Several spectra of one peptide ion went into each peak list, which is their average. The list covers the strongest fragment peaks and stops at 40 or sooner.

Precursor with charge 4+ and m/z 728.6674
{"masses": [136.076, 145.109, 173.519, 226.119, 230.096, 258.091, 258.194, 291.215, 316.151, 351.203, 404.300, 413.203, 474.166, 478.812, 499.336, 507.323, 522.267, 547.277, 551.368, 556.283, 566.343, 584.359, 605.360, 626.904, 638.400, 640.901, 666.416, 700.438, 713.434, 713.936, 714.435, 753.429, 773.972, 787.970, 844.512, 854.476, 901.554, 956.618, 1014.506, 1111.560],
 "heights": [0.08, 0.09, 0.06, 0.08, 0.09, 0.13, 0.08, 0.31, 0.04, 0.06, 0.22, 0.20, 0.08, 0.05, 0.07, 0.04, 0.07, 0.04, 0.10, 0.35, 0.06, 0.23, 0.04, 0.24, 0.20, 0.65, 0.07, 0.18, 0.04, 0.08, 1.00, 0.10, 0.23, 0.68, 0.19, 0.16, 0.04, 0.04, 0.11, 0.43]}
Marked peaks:
| m/z | ion |
|---|---|
| 145.109 | cleaved tag |
| 230.096 | int PC[Carbamidomethyl]-CO |
| 258.091 | int PC[Carbamidomethyl] |
| 258.194 | b1+ |
| 291.215 | y1+ |
| 404.300 | y2+ |
| 474.166 | int PC[Carbamidomethyl]TD |
| 478.812 | b7++ |
| 499.336 | b3+ |
| 507.323 | b8++ |
| 547.277 | y8-H2O++ |
| 551.368 | y3+ |
| 556.283 | y8++ |
| 584.359 | b10++ |
| 638.400 | y4+ |
| 640.901 | b11++ |
| 714.435 | b12++ |
| 753.429 | y5+ |
| 787.970 | b13++ |
| 844.512 | b14++ |
| 854.476 | y6+ |
| 956.618 | b7+ |
| 1014.506 | y7+ |
| 1111.560 | y8+ |
Sequences that fit:
* [iTRAQ4plex]-ILQGGAK[iTRAQ4plex]GPGLFFILPC[Carbamidomethyl]TDSFIK[iTRAQ4plex] (99%)
Modified residues: an iTRAQ 4-plex tag on the N-terminus, an iTRAQ 4-plex tag on K7, carbamidomethylation on C17 and an iTRAQ 4-plex tag on K23
Theoretical neutral mass: 2910.6407 Da
Intensity explained: 77%
Residues whose order the peaks leave open: L2-Q3, G4-K7, P9-G10

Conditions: Origin (species): Plasmodium falciparum. The method of fragmentation was HCD.